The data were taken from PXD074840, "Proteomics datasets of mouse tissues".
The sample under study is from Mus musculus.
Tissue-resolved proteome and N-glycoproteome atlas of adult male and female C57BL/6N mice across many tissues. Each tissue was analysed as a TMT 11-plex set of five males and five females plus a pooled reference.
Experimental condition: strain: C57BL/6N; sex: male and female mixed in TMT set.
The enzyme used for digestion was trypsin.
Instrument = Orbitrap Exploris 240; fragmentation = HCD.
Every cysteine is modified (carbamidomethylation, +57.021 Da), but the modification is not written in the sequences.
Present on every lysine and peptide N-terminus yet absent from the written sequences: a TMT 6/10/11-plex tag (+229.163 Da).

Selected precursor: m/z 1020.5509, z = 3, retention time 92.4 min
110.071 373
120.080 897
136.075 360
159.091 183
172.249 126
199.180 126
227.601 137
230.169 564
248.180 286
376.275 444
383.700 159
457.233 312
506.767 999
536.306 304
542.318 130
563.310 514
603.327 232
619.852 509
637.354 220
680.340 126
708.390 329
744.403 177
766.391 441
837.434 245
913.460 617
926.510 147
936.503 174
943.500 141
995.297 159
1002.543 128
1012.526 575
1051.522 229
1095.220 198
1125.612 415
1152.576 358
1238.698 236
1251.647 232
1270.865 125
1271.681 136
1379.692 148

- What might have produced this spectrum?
  SASQYFVLLLLTDGAVTDVEATCK (99%)

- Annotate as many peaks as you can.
  376.28: y1+, 536.31: y2+, 637.35: y3+, 708.39: y4+, 837.43: y5+, 936.50: y6+, 1051.52: y7+, 1152.58: y8+, 1251.65: y9+, 1379.69: y11+, 603.33: b4+, 766.39: b5+, 913.46: b6+, 1012.53: b7+, 1125.61: b8+, 1238.70: b9+, 120.08: imm(F), 136.08: imm(Y), 230.17: cleaved tag

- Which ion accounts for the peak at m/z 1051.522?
  m/z 1051.522 corresponds to y7+, i.e. the last 7 residues (DVEATCK), charge 1+.

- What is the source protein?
  Copine-1 (Cpne1, Q8C166), residues 409 to 432.